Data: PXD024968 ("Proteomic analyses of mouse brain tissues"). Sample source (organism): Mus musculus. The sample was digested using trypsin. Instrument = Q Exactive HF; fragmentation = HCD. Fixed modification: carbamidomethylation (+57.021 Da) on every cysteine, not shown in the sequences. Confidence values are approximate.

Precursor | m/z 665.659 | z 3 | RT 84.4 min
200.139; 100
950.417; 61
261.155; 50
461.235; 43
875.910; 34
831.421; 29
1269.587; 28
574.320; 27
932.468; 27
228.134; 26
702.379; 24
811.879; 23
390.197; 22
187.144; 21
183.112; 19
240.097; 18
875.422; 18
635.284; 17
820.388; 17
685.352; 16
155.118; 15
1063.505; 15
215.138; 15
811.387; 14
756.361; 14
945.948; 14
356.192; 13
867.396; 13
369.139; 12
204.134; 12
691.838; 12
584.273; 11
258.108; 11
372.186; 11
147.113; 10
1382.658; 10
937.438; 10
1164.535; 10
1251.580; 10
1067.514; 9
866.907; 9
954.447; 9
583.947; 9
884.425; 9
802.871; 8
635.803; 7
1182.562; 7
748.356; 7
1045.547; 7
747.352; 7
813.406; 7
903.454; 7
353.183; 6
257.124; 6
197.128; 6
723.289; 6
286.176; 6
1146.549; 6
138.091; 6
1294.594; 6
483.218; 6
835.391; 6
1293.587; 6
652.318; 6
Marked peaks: 147.113: y1, 204.134: y2, 261.155: y3, 390.197: y4, 461.235: y5, 574.320: y6, 702.379: y7, 831.421: y8, 932.468: y9, 1045.547: y10, 1182.562: y11, 1269.587: y12, 1382.658: y13, 691.838: y13²⁺, 756.361: y14²⁺, 820.388: y15²⁺, 884.425: y16²⁺, 228.134: b2, 356.192: b3, 813.406: b7, 950.417: b8, 1063.505: b9, 1164.535: b10, 1293.587: b11, 372.186: y4-H2O, 685.352: y7-NH3, 1251.580: y12-H2O, 747.352: y14-H2O²⁺, 811.387: y15-H2O²⁺, 811.879: y15-NH3²⁺, 875.422: y16-H2O²⁺, 875.910: y16-NH3²⁺, 1146.549: b10-H2O, 200.139: a2, 187.144: int(LT-CO), 197.128: int(LT-H2O), 215.138: int(LT), 240.097: int(QE-H2O), 257.124: int(QQ), 258.108: int(QE), 1294.594: b11 13C
Possible sequences:
#1 NLQQEISDLTEQIAEGGK plus a sodium ion in place of a proton (+21.982 Da), site not determined | probable